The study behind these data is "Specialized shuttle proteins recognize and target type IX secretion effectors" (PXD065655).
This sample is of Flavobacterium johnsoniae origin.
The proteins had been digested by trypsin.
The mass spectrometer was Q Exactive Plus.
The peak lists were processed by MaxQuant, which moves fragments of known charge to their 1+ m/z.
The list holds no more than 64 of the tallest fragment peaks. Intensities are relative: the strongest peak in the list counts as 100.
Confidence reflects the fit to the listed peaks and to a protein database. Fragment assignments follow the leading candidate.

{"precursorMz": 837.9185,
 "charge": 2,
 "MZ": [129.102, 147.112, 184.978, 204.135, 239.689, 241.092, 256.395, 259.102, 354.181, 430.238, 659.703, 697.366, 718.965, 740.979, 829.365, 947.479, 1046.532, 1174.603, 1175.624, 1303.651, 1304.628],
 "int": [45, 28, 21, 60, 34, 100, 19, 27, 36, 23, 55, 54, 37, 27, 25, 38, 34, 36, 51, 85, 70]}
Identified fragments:
129.102 → y1-H2O
147.112 → y1
204.135 → y2
241.092 → b3-H2O
259.102 → b3
354.181 → b4-H2O
947.479 → y8
1046.532 → y9
1174.603 → y10
1303.651 → y11
Best hit: NGSIEQVE[Carbamidomethyl]QQSTLGK - 0.70; else something unlisted - 0.30